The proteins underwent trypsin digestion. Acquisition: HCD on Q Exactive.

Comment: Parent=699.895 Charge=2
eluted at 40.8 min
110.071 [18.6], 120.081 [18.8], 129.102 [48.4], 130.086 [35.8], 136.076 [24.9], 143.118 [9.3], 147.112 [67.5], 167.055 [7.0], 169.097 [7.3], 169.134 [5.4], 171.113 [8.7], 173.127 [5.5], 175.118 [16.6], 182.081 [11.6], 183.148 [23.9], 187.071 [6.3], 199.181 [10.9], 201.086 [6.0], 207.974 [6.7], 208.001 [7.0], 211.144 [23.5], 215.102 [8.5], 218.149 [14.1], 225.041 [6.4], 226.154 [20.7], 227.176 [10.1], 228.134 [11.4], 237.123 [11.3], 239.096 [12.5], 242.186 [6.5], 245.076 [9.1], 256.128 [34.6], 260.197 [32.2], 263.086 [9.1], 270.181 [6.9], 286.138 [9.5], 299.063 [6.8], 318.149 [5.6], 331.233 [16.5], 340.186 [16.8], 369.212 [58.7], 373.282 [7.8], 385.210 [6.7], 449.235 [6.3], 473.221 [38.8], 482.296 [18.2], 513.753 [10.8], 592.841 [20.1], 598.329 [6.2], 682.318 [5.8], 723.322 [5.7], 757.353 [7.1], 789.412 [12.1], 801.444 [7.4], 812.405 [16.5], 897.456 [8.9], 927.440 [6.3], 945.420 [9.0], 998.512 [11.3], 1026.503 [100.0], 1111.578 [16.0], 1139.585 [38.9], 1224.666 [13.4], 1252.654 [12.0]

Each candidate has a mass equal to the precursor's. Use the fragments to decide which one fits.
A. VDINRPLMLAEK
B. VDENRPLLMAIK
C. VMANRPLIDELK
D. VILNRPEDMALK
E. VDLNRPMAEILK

E = VDLNRPMAEILK.

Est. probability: 99%
Explained peaks: 129.102: y1-H2O; 130.086: y1-NH3; 147.112: y1; 215.102: b2; 242.186: y2-H2O; 260.197: y2; 373.282: y3; 449.235: b8++; 513.753: b9++; 592.841: y10++; 598.329: b5; 801.444: y7; 897.456: b8; 998.512: a9; 1026.503: b9; 1139.585: b10; 1224.666: a11; 1252.654: b11